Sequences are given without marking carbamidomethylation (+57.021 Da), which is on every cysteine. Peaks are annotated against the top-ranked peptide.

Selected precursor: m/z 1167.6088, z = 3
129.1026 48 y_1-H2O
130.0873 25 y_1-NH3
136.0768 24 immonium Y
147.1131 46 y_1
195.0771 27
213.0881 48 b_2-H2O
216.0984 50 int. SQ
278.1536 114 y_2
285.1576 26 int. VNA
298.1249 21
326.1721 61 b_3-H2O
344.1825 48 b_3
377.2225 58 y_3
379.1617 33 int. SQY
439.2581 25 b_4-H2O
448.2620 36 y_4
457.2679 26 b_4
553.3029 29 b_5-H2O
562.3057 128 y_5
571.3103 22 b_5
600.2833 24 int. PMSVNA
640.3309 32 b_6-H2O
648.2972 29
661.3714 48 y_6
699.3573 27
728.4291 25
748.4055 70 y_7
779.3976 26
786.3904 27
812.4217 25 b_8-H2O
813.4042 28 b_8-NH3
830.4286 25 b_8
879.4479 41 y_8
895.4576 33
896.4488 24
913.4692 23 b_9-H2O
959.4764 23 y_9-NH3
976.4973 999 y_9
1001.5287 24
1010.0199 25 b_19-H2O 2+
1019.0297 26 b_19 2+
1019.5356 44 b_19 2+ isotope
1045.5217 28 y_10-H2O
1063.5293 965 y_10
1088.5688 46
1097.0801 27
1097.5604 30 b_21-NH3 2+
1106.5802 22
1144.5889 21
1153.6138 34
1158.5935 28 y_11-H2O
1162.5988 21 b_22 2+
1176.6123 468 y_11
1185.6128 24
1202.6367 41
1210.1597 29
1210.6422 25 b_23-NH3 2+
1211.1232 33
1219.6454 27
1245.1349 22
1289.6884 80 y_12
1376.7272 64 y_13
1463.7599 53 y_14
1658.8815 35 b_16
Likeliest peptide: ETLLNSATTSLNSKVVSQYSSLLSPMSVNAVMK as its M+1 isotope
Probability: 90%
Modifications: none
Molecular formula: C150H255N39O52S2
Calculated mass: 3498.7950 Da
Bond coverage: 19 of 32
Species: Homo sapiens
Neutral mass: 3499.805 Da (M+1 peak)
Order not shown by the fragments: E1-L3, S6-T8, T9-V16, S17-Y19

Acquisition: Sample source (organism): Homo sapiens. The peptides come from proteins digested with trypsin. Frag. method: HCD.